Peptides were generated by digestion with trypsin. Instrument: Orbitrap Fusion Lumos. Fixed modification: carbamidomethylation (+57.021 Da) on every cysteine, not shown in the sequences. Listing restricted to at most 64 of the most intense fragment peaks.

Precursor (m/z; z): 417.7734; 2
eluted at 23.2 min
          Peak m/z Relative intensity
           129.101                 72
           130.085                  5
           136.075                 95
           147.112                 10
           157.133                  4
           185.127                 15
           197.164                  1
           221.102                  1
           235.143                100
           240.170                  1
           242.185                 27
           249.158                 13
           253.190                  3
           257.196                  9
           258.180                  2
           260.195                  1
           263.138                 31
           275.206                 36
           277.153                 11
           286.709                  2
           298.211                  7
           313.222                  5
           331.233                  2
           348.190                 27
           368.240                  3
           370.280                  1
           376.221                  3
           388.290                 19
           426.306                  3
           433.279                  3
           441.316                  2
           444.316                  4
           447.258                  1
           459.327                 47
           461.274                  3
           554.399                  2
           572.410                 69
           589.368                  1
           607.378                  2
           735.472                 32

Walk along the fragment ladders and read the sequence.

The precursor appears at m/z 417.7734 with charge 2+; its neutral mass is 833.532 Da.

y series | from C-terminus | start H2O + H+ (19.018):
y1 147.112: +128.094 = K
y2 275.206: +128.094 = K
y3 388.290: +113.084 = L/I
y4 459.327: +71.037 = A
y5 572.410: +113.083 = L/I
y6 735.472: +163.062 = Y
From the last y ion to the whole peptide (MH+): 99.07 = V

The b-ion series, read from the N-terminus, with a start of 1.007 (one proton):
b2 263.138: +262.131 = a gap, perhaps V + Y
b3 376.221: +113.083 = L/I
b4 447.258: +71.037 = A
Going from the last b ion to the whole peptide (MH+ minus water): 369.27 = residues not identified by this step

It matches VYIALKK, which is 833.537 Da by calculation. Telling L from I takes more than these masses.

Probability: 0.99
Peak identities:
129.101	y1-H2O+
130.085	y1-NH3+
136.075	immonium Y
147.112	y1+
157.133	int IA-CO
185.127	int IA
235.143	a2+
242.185	int LK
249.158	int YI-CO
257.196	y2-H2O+
258.180	y2-NH3+
263.138	b2+
275.206	y2+
277.153	int YI
286.709	y5++
298.211	int IAL
313.222	int ALK
348.190	int YIA
368.240	y6++
370.280	y3-H2O+
376.221	b3+
388.290	y3+
426.306	int IALK
441.316	y4-H2O+
447.258	b4+
459.327	y4+
461.274	int YIAL
572.410	y5+
735.472	y6+